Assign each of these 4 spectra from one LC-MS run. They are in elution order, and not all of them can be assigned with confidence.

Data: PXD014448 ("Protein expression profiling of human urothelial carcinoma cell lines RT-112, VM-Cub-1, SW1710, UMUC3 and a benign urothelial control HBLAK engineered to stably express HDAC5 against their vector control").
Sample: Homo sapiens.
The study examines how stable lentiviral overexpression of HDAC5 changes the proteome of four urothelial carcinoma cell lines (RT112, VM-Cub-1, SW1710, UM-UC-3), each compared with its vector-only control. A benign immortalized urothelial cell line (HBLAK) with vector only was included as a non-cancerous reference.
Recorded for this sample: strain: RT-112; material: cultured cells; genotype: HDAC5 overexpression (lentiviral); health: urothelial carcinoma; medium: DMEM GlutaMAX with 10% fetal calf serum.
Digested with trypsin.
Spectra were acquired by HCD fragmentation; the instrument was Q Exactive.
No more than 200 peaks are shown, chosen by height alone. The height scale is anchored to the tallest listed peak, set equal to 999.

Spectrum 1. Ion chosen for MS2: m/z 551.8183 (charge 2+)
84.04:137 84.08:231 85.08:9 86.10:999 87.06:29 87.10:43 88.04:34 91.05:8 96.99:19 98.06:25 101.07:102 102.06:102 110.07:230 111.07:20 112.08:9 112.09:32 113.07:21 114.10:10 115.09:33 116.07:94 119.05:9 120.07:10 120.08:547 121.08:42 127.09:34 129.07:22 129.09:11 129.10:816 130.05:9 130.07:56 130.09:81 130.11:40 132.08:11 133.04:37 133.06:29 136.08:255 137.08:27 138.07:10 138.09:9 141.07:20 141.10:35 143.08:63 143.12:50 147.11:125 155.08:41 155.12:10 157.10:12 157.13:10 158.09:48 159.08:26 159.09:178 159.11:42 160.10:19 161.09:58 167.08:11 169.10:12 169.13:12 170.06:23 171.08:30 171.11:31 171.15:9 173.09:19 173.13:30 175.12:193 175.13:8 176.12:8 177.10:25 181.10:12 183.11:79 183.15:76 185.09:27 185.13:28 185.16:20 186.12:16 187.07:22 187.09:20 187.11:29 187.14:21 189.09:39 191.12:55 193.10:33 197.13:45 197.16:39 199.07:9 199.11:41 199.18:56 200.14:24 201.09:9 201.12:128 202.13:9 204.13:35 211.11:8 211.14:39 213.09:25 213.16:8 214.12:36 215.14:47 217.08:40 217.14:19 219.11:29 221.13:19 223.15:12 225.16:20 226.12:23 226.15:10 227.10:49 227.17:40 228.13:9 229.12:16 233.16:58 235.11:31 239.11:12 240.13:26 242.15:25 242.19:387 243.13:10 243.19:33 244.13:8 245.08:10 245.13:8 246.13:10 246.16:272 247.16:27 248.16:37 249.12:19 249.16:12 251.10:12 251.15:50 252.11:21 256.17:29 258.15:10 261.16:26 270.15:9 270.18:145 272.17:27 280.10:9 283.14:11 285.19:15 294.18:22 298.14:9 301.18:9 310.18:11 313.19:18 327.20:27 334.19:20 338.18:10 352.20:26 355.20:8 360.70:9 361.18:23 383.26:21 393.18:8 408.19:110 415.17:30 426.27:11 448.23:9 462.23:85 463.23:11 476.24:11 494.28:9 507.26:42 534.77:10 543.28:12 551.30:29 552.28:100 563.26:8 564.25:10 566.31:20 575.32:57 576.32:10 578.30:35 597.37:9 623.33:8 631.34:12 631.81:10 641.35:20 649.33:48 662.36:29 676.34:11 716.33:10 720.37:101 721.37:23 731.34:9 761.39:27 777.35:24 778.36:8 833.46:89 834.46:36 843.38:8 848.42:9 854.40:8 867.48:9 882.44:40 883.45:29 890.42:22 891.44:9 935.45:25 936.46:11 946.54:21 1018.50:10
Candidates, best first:
#1 (+57.02)-VLLAAAVC(+57.02)TK - 75%
#2 other - 25%
Precursor neutral mass: 1101.622 Da
Matched peaks: 147.11 y1+, 248.16 y2+, 408.19 y3+, 507.26 y4+, 578.30 y5+, 649.33 y6+, 720.37 y7+, 833.46 y8+, 946.54 y9+, 157.10 b1+, 270.18 b2+, 383.26 b3+, 130.09 y1-NH3+, 129.10 a1+, 242.19 a2+, 214.12 internal AAA, 242.15 internal AAV, 256.17 internal LAA, 313.19 internal AAAV, 327.20 internal LAAA, 84.08 immonium K-NH3, 86.10 immonium L/I, 133.04 immonium C(cam), 85.08 immonium K-NH3 iso1, 87.10 immonium L/I iso1, 243.19 a2+ iso1, 249.16 y2+ iso1, 721.37 y7+ iso1, 834.46 y8+ iso1

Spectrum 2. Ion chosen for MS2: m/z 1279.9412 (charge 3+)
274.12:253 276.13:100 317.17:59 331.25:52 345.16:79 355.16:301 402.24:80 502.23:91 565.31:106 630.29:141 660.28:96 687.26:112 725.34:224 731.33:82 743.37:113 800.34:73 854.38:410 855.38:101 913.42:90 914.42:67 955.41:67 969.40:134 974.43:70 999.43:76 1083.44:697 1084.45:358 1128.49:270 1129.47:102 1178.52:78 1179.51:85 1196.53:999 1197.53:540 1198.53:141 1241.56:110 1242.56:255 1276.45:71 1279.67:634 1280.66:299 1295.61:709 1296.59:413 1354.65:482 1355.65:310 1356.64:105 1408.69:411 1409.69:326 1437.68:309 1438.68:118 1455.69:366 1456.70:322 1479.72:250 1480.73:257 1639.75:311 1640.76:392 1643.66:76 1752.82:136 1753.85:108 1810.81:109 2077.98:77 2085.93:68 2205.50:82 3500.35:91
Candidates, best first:
#1 LAQEPC(+57.02)YHEIITPEQFQLC(+57.02)ALVINDEC(+57.02)YQVR isolated at M+1 - 70%
#2 LAQEPC(+57.02)YHEIITPEQ(+0.98)FQLC(+57.02)ALVINDEC(+57.02)YQVR - 15%
#3 LAQEPC(+57.02)YHEIITPEQFQ(+0.98)LC(+57.02)ALVINDEC(+57.02)YQVR - 5%
Taxon: Homo sapiens
Precursor neutral mass: 3836.802 Da (M+1 peak)
Matched peaks under the best match: 402.24 y3+, 565.31 y4+, 725.34 y5+, 854.38 y6+, 969.40 y7+, 1083.44 y8+, 1196.53 y9+, 1295.61 y10+, 1408.69 y11+, 1479.72 y12+, 1639.75 y13+, 1752.82 y14+, 999.43 b8+, 1128.49 b9+, 1241.56 b10+, 1354.65 b11+, 1455.69 b12+, 1178.52 y9-H2O+, 1179.51 y9-NH3+, 1640.76 y26-H2O++, 1437.68 b12-H2O+, 274.12 internal LC(+57.02), 276.13 internal QF, 345.16 internal LC(+57.02)A, 355.16 internal QEP, 630.29 internal PEQFQ, 687.26 internal PC(+57.02)YHE, 743.37 internal PEQFQL, 800.34 internal PC(+57.02)YHEI, 855.38 y6+ iso1, 1084.45 y8+ iso1, 1197.53 y9+ iso1, 1198.53 y9+ iso2, 1242.56 b10+ iso1, 1355.65 b11+ iso1, 1409.69 y11+ iso1, 1438.68 b12-H2O+ iso1, 1456.70 b12+ iso1, 1480.73 y12+ iso1

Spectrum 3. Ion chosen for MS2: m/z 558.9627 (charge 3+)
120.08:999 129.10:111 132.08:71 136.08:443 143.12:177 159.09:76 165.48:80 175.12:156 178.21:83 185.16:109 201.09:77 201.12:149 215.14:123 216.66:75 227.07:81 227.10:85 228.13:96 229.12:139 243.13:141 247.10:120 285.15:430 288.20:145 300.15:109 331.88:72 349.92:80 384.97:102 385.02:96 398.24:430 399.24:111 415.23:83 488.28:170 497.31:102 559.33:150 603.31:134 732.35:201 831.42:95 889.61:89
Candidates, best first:
#1 (+57.02)-LNLVEAFVEDAELR - 75%
#2 other - 25%
Precursor neutral mass: 1673.866 Da
Matched peaks: 175.12 y1+, 288.20 y2+, 488.28 y4+, 603.31 y5+, 732.35 y6+, 831.42 y7+, 285.15 b2+, 398.24 b3+, 497.31 b4+, 143.12 a1+, 201.09 internal EA, 201.12 internal VE-CO, 215.14 internal EL-CO, 228.13 internal NL, 229.12 internal VE, 243.13 internal EL, 300.15 internal VEA, 120.08 immonium F, 399.24 b3+ iso1

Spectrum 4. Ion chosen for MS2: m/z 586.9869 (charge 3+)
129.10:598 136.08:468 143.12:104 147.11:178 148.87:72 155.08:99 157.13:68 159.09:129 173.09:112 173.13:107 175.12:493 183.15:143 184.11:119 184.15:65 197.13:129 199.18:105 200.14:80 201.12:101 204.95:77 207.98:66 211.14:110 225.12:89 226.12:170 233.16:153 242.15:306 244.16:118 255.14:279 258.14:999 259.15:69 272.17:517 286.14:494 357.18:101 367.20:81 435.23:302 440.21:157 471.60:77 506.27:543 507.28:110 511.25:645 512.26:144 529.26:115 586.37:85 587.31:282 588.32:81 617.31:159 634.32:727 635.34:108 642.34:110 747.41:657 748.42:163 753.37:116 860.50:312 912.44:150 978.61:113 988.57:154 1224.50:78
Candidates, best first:
#1 (+57.02)-DLATALEQLLQAYPR - 70%
#2 other - 30%
Precursor neutral mass: 1757.939 Da
Matched peaks: 175.12 y1+, 272.17 y2+, 435.23 y3+, 506.27 y4+, 634.32 y5+, 747.41 y6+, 860.50 y7+, 988.57 y8+, 286.14 b2+, 357.18 b3+, 529.26 b5+, 642.34 b6+, 255.14 y2-NH3+, 617.31 y5-NH3+, 440.21 b4-H2O+, 511.25 b5-H2O+, 753.37 b7-H2O+, 258.14 a2+, 155.08 internal AT-H2O, 173.09 internal AT, 242.15 internal QL, 136.08 immonium Y, 259.15 a2+ iso1, 507.28 y4+ iso1, 512.26 b5-H2O+ iso1